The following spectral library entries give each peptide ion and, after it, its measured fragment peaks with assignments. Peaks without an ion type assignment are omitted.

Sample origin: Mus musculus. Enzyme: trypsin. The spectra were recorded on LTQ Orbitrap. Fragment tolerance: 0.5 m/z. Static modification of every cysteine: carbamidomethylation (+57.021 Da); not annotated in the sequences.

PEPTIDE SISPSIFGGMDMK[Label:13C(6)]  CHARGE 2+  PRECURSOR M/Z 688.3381
201.2 27 b2
284.3 39 y2
288.3 72 b3
513.2 29 y4-17
544.9 312 y10^2
567.5 40 b6-18
579.5 134 y11-18^2
585.4 68 b6
588.3 999 y11^2
626.5 29 y6-18
644.4 411 y6
645.5 200 y6 M+1
679.5 282 parent-18^2
714.4 34 b7-18
732.6 27 b7
771.4 38 b8-18
791.6 260 y7
991.4 33 y9
1088.7 346 y10
1092.5 64 b11
1175.6 425 y11
1223.7 29 b12
Confidence: confident